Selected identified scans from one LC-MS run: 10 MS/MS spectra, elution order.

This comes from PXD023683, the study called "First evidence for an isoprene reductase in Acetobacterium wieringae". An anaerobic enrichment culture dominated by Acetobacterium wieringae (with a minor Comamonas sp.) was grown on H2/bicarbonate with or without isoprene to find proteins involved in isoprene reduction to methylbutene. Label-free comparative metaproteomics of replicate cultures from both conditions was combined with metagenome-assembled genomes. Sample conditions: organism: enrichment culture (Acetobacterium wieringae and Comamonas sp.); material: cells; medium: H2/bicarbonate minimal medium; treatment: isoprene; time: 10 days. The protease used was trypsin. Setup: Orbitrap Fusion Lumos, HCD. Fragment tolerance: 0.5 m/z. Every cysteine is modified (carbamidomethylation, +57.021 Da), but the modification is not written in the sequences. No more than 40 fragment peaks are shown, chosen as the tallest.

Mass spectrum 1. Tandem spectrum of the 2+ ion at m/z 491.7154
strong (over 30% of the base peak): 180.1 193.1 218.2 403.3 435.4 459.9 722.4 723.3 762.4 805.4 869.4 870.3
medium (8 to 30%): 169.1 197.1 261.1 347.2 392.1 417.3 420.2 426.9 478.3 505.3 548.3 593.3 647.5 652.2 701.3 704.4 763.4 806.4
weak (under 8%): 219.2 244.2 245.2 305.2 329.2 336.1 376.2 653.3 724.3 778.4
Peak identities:
m/z 218.2: y2 +AK
m/z 347.2: y3 +E
m/z 478.3: y4 +M
m/z 593.3: y5 +D
m/z 722.4: y6 +E
m/z 869.4: y7 +M[+15.9949]
m/z 435.4: y7^2+
m/z 261.1: b2 +IM[+15.9949]
m/z 505.3: b4 +ED
m/z 329.2: y3-18
m/z 704.4: y6-18
m/z 244.2: b2-17
m/z 723.3: y6 13C
m/z 870.3: y7 13C
Putative peptide: IM[+15.9949]EDMEAK - 99%
Elemental formula: C39H67N9O16S2 | Monoisotopic mass: 981.4147 Da | Explained intensity: 50% | Bond coverage: 6 of 7 | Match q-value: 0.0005 | Observed mass: 981.416 Da | Order not fixed by the main ion series: A7-K8

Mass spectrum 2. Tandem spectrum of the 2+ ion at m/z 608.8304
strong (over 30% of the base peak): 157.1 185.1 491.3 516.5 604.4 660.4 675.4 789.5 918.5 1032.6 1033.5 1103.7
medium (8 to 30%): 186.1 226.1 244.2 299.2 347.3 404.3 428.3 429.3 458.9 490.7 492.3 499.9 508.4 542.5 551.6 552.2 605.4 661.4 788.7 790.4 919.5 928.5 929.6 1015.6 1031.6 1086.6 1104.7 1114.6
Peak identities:
m/z 347.3: y3 +SLK
m/z 404.3: y4 +G
m/z 491.3: y5 +S
m/z 604.4: y6 +L
m/z 675.4: y7 +A
m/z 789.5: y8 +N
m/z 918.5: y9 +E
m/z 1032.6: y10 +N
m/z 1103.7: y11 +A
m/z 552.2: y11^2+
m/z 185.1: b2 +IA
m/z 299.2: b3 +N
m/z 428.3: b4 +E
m/z 1015.6: y10-17
m/z 1086.6: y11-17
m/z 157.1: a2
m/z 492.3: y5 13C
m/z 605.4: y6 13C
m/z 790.4: y8 13C
m/z 919.5: y9 13C
m/z 1033.5: y10 13C
m/z 1104.7: y11 13C
Putative peptide: IANENALSGSLK - 99%
Elemental formula: C51H89N15O19 | Monoisotopic mass: 1215.6459 Da | Explained intensity: 72% | Bond coverage: 9 of 11 | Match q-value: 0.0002 | Observed mass: 1215.646 Da | Order not fixed by the main ion series: S10-K12

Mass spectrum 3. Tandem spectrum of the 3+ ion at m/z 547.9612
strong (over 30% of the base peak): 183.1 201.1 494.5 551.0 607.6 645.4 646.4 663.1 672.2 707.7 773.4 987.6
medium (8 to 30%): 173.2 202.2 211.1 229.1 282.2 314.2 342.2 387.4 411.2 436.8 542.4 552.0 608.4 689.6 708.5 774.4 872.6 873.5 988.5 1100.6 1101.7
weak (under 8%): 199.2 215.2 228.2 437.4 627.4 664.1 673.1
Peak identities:
m/z 987.6: y9
m/z 494.5: y9^2+
m/z 1100.6: y10 +L
m/z 551.0: y10^2+
m/z 607.6: y11^2+ +L
m/z 672.2: y12^2+ +E
m/z 663.1: y12-18^2+
m/z 282.2: b3-18
m/z 411.2: b4-18
m/z 627.4: a6
m/z 988.5: y9 13C
m/z 1101.7: y10 13C
Putative peptide: GELELLEAVNQALDK - 90%
Elemental formula: C71H120N18O26 | Monoisotopic mass: 1640.8621 Da | Explained intensity: 40% | Bond coverage: 4 of 14 | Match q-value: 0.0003 | Observed mass: 1640.862 Da | Order not fixed by the main ion series: G1-L3, E7-K15

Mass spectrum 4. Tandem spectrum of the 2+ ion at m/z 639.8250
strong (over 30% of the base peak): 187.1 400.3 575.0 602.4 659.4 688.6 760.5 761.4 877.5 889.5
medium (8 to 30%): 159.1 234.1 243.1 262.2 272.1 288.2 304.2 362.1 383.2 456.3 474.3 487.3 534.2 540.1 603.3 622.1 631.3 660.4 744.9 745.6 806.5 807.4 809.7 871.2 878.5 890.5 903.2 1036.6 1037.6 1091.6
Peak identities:
m/z 262.2: y2 +SR
m/z 602.4: y5 +NII
m/z 659.4: y6 +G
m/z 760.5: y7 +T
m/z 889.5: y8 +E
m/z 1036.6: y9 +F
m/z 243.1: b3 +GAN
m/z 362.1: a4
m/z 660.4: y6 13C
m/z 761.4: y7 13C
m/z 890.5: y8 13C
m/z 1037.6: y9 13C
Putative peptide: GANFETGNIISR - 99%
Elemental formula: C54H87N17O19 | Monoisotopic mass: 1277.6364 Da | Explained intensity: 42% | Bond coverage: 6 of 11 | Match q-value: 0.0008 | Observed mass: 1277.635 Da | Order not fixed by the main ion series: G1-N3, N8-I10, S11-R12

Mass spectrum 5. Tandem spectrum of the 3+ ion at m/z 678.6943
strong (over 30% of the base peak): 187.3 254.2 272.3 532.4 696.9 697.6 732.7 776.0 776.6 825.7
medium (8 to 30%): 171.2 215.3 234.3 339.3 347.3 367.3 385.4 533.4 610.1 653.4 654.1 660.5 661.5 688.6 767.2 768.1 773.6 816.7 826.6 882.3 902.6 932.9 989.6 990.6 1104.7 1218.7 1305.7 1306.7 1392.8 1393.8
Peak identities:
m/z 234.3: y2 +SK
m/z 347.3: y3 +L
m/z 532.4: y5 +GQ
m/z 660.5: y6 +K
m/z 773.6: y7 +L
m/z 902.6: y8 +E
m/z 989.6: y9 +S
m/z 1104.7: y10 +D
m/z 1218.7: y11 +N
m/z 610.1: y11^2+
m/z 1305.7: y12 +S
m/z 653.4: y12^2+
m/z 1392.8: y13 +S
m/z 696.9: y13^2+
m/z 732.7: y14^2+ +A
m/z 776.0: y15^2+ +S
m/z 825.7: y16^2+ +V
m/z 882.3: y17^2+ +L
m/z 932.9: y18^2+ +T
m/z 171.2: b2 +GI
m/z 272.3: b3 +T
m/z 385.4: b4 +L
m/z 254.2: b3-18
m/z 367.3: b4-18
m/z 816.7: y16-18^2+ or b9
m/z 533.4: y5 13C
m/z 661.5: y6 13C
m/z 990.6: y9 13C
m/z 1306.7: y12 13C
m/z 1393.8: y13 13C
Putative peptide: GITLVSASSNDSELKGQLSK - 99%
Elemental formula: C85H148N24O33 | Monoisotopic mass: 2033.0641 Da | Explained intensity: 73% | Bond coverage: 16 of 19 | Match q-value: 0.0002 | Observed mass: 2033.061 Da | Order not fixed by the main ion series: G1-I2, G16-Q17, S19-K20

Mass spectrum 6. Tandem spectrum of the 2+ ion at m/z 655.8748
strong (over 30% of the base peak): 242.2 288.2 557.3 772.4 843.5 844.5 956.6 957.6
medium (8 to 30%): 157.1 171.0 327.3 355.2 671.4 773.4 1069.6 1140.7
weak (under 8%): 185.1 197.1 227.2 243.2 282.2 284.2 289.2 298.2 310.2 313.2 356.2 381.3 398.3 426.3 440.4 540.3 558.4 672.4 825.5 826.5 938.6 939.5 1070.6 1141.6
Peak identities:
m/z 288.2: y2 +LR
m/z 557.3: y5 +PGD
m/z 671.4: y6 +N
m/z 772.4: y7 +T
m/z 843.5: y8 +A
m/z 956.6: y9 +L
m/z 1069.6: y10 +I
m/z 1140.7: y11 +A
m/z 171.0: b2 +GI
m/z 242.2: b3 +A
m/z 355.2: b4 +I
m/z 157.1: y1-18
m/z 540.3: y5-17
m/z 825.5: y8-18
m/z 938.6: y9-18
m/z 327.3: a4
m/z 440.4: a5
m/z 356.2: b4 13C
m/z 558.4: y5 13C
m/z 672.4: y6 13C
m/z 773.4: y7 13C
m/z 844.5: y8 13C
m/z 957.6: y9 13C
m/z 1070.6: y10 13C
m/z 1141.6: y11 13C
Putative peptide: GIAILATNPGDLR - 99%
Elemental formula: C57H99N17O18 | Monoisotopic mass: 1309.7354 Da | Explained intensity: 89% | Bond coverage: 8 of 12 | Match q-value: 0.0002 | Observed mass: 1309.735 Da | Order not fixed by the main ion series: G1-I2, P9-D11, L12-R13

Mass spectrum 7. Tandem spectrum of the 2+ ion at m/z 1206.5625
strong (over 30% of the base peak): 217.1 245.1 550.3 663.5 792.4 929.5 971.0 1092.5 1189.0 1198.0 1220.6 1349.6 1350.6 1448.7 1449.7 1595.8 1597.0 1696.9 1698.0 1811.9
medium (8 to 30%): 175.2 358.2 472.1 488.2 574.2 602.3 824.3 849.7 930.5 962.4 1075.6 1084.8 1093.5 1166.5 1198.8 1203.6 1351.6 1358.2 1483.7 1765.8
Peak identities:
m/z 175.2: y1 +R
m/z 550.3: y5
m/z 663.5: y6 +L
m/z 792.4: y7 +E
m/z 929.5: y8 +H
m/z 1092.5: y9 +Y
m/z 1220.6: y10 +Q
m/z 1349.6: y11 +E
m/z 1448.7: y12 +V
m/z 1595.8: y13 +F
m/z 1696.9: y14 +T
m/z 1811.9: y15 +D
m/z 1084.8: y18^2+ +IDQ
m/z 245.1: b2 +MI
m/z 358.2: b3 +I
m/z 1483.7: b12
m/z 1203.6: y10-17
m/z 217.1: a2
m/z 1075.6: y18-18^2+ or y9-17
m/z 1198.0: parent-18^2+
m/z 930.5: y8 13C
m/z 1093.5: y9 13C
m/z 1350.6: y11 13C
m/z 1449.7: y12 13C
m/z 1597.0: y13 13C
m/z 1698.0: y14 13C
Putative peptide: MIIDQDTFVEQYHELSSSNR - 99%
Elemental formula: C103H158N28O37S | Monoisotopic mass: 2411.1063 Da | Explained intensity: 77% | Bond coverage: 14 of 19 | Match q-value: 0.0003 | Observed mass: 2411.110 Da | Order not fixed by the main ion series: M1-I2, D4-Q5, S16-N19

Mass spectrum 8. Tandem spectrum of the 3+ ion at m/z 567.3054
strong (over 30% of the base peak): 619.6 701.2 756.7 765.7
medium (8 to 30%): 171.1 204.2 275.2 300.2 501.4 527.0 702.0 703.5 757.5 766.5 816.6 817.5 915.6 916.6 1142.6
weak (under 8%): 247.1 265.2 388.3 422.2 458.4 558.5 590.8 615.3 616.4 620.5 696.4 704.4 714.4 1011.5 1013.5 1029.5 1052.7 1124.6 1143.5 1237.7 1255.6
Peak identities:
m/z 204.2: y2 +GK
m/z 275.2: y3 +A
m/z 388.3: y4 +I
m/z 501.4: y5 +L
m/z 703.5: y7 +SD
m/z 816.6: y8 +I
m/z 915.6: y9 +V
m/z 458.4: y9^2+
m/z 1052.7: y10 +H
m/z 527.0: y10^2+
m/z 590.8: y12^2+ +GA
m/z 1237.7: y13 +G
m/z 619.6: y13^2+
m/z 701.2: y14^2+ +Y
m/z 765.7: y15^2+ +E
m/z 171.1: b2 +GI
m/z 300.2: b3 +E
m/z 756.7: y15-18^2+
m/z 817.5: y8 13C
m/z 916.6: y9 13C
Putative peptide: GIEYGGAHVISDLIAGK - 99%
Elemental formula: C76H122N20O24 | Monoisotopic mass: 1698.8941 Da | Explained intensity: 76% | Bond coverage: 12 of 16 | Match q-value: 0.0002 | Observed mass: 1698.894 Da | Order not fixed by the main ion series: G1-I2, G6-A7, S11-D12, G16-K17

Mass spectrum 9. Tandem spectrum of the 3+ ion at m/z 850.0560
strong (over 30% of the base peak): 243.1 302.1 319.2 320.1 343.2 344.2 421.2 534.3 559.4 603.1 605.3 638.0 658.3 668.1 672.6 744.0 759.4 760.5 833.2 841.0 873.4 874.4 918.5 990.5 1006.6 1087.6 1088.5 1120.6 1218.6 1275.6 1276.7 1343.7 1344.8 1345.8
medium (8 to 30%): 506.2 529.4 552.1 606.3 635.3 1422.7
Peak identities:
m/z 343.2: y3 +PVK
m/z 559.4: y5 +SE
m/z 658.3: y6 +V
m/z 759.4: y7 +T
m/z 873.4: y8 +N
m/z 1087.6: y10 +DV
m/z 1218.6: y11 +M
m/z 1275.6: y12 +G
m/z 1422.7: y13 +F
m/z 506.2: b5
m/z 635.3: b6 +E
m/z 302.1: b3-18
m/z 760.5: y7 13C
m/z 874.4: y8 13C
m/z 1088.5: y10 13C
m/z 1276.7: y12 13C
Putative peptide: STMVSEFSDAAFGMDVNTVSEPVK - 99%
Elemental formula: C109H170N26O40S2 | Monoisotopic mass: 2547.1509 Da | Explained intensity: 45% | Bond coverage: 11 of 23 | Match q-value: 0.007 | Observed mass: 2547.146 Da | Order not fixed by the main ion series: S1-S5, F7-A11, D15-V16, S20-E21, P22-K24

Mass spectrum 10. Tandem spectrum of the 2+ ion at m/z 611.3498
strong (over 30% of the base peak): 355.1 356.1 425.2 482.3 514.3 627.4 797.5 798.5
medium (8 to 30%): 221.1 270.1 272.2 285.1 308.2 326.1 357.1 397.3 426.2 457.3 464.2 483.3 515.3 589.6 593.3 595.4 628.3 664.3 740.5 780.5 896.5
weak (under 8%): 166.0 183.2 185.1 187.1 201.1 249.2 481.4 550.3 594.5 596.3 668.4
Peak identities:
m/z 272.2: y2 +PR
m/z 457.3: y4 +GQ
m/z 514.3: y5 +G
m/z 627.4: y6 +L
m/z 740.5: y7 +L
m/z 797.5: y8 +G
m/z 896.5: y9 +V
m/z 326.1: b3 +[-17.0265]-QTL
m/z 425.2: b4 +V
m/z 482.3: b5 +G
m/z 595.4: b6 +L
m/z 780.5: y8-17
m/z 308.2: b3-18
m/z 464.2: b5-18
m/z 185.1: a2
m/z 397.3: a4
m/z 426.2: b4 13C
m/z 483.3: b5 13C
m/z 515.3: y5 13C
m/z 596.3: b6 13C
m/z 628.3: y6 13C
m/z 798.5: y8 13C
Putative peptide: [-17.0265]-QTLVGLLGGQPR - 99%
Elemental formula: C54H92N16O16 | Monoisotopic mass: 1220.6877 Da | Explained intensity: 76% | Bond coverage: 7 of 11 | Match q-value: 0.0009 | Observed mass: 1220.685 Da | Order not fixed by the main ion series: Q1-L3, G9-Q10, P11-R12